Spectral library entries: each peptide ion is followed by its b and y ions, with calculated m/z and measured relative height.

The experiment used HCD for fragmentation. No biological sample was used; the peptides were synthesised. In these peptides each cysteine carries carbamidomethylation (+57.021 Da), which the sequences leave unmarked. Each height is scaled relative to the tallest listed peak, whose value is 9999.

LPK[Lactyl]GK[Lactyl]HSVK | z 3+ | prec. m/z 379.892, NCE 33
147.113,9999 [y1]
211.144,765 [b2]
235.640,537 [y4^2]
246.181,3034 [y2]
333.213,5039 [y3]
335.698,308 [y5^2]
364.208,1938 [y6^2]
403.232,578 [b6^2]
411.260,620 [b3]
464.267,4868 [y7^2]
470.272,4099 [y4]
512.793,7406 [y8^2]
670.388,1017 [y5]
727.410,8774 [y6]
927.526,6410 [y7]

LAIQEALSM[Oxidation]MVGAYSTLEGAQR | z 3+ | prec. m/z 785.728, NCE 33
175.119,5502 [y1]
185.128,2187 [b2]
298.213,674 [b3]
374.215,760 [y3]
431.236,5048 [y4]
560.279,5043 [y5]
626.351,2480 [b6]
673.363,3698 [y6]
739.435,1961 [b7]
765.358,3488 [y14^2]
774.410,3974 [y7]
861.442,7773 [y8]
973.502,1907 [b9]
1024.506,4248 [y9]
1095.543,956 [y10]
1104.543,1130 [b10]
1152.564,9999 [y11]
1251.633,1411 [y12]
1331.670,1192 [b13]

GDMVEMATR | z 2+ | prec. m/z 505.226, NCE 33
173.056,1319 [b2]
175.119,4028 [y1]
276.167,1420 [y2]
347.204,3413 [y3]
478.244,9999 [y4]
607.287,9511 [y5]